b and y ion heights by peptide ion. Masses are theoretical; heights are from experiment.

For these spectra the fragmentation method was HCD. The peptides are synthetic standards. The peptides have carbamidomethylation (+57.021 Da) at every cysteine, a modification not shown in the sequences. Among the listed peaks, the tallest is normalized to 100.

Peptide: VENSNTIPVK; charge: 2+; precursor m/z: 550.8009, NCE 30
147.113(16) "y1"; 229.118(43) "b2"; 246.181(4) "y2"; 343.161(8) "b3"; 343.234(100) "y3";
430.193(1) "b4"; 436.745(1) "y8 2+"; 456.318(8) "y4"; 501.267(1) "y9 2+"; 544.236(1) "b5";
557.366(6) "y5"; 645.284(2) "b6"; 671.409(10) "y6"; 758.441(15) "y7"; 872.484(67) "y8";
1001.526(21) "y9"

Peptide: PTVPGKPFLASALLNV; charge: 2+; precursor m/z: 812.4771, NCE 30
118.086(3) "y1"; 199.108(70) "b2"; 232.129(75) "y2"; 298.176(100) "b3"; 345.213(22) "y3";
395.229(6) "b4"; 452.250(4) "b5"; 458.297(4) "y4"; 469.279(6) "b9 2+"; 504.797(7) "b10 2+";
529.334(1) "y5"; 548.313(20) "b11 2+"; 580.345(21) "b6"; 583.832(76) "b12 2+"; 616.366(2) "y6";
640.374(56) "b13 2+"; 663.893(5) "y13 2+"; 677.398(1) "b7"; 687.404(1) "y7"; 696.916(3) "b14 2+";
713.427(1) "y14 2+"; 753.938(3) "b15 2+"; 937.551(15) "b9"; 1008.588(16) "b10"; 1044.609(4) "y10";
1166.657(37) "b12"; 1229.725(1) "y12"; 1279.741(34) "b13"; 1326.778(36) "y13"; 1392.825(16) "b14";
1425.846(2) "y14"

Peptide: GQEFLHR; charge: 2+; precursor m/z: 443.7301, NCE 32
175.119(55) "y1"; 186.087(62) "b2"; 286.669(5) "y4 2+"; 312.178(47) "y2"; 315.130(12) "b3";
351.190(2) "y5 2+"; 425.262(44) "y3"; 572.330(68) "y4"; 701.373(100) "y5"

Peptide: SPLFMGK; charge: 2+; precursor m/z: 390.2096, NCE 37
147.113(24) "y1"; 185.092(23) "b2"; 204.134(100) "y2"; 298.176(5) "b3"; 335.175(72) "y3";
346.694(6) "y6 2+"; 445.245(1) "b4"; 482.243(47) "y4"; 595.327(31) "y5"; 692.380(3) "y6"

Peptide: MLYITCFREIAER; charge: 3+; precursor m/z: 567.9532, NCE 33
175.119(8) "y1"; 245.132(11) "b2"; 304.162(1) "y2"; 375.199(1) "y3"; 387.217(1) "y6 2+";
408.195(3) "b3"; 460.751(1) "y7 2+"; 488.283(2) "y4"; 540.766(2) "y8 2+"; 591.290(22) "y9 2+";
617.325(1) "y5"; 647.832(30) "y10 2+"; 664.331(1) "b10 2+"; 729.364(100) "y11 2+"; 773.426(1) "y6";
785.906(22) "y12 2+"; 920.495(1) "y7"; 1398.691(1) "b11"

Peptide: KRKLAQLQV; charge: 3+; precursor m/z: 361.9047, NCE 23
118.086(32) "y1"; 363.243(25) "b6 2+"; 419.785(100) "b7 2+"; 483.814(90) "b8 2+"

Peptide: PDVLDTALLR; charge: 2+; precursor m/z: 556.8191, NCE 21
175.119(10) "y1"; 213.087(73) "b2"; 288.203(8) "y2"; 312.155(82) "b3"; 401.287(10) "y3";
425.239(39) "b4"; 450.779(3) "y8 2+"; 472.324(13) "y4"; 540.266(35) "b5"; 573.372(42) "y5";
641.314(5) "b6"; 688.399(100) "y6"; 712.351(5) "b7"; 801.483(93) "y7"; 825.435(6) "b8";
900.551(63) "y8"; 938.519(4) "b9"; 1015.578(31) "y9"

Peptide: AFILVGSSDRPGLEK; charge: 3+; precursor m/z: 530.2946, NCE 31
147.113(14) "y1"; 219.113(50) "b2"; 276.155(4) "y2"; 332.197(27) "b3"; 350.211(2) "y6 2+";
445.281(6) "b4"; 451.241(2) "y8 2+"; 494.757(8) "y9 2+"; 523.267(67) "y10 2+"; 543.314(5) "y5";
572.801(99) "y11 2+"; 629.344(100) "y12 2+"; 685.886(58) "y13 2+"; 699.415(6) "y6"; 759.420(5) "y14 2+";
814.442(3) "y7"; 901.474(4) "y8"; 988.506(4) "y9"; 1045.527(26) "y10"; 1144.596(10) "y11"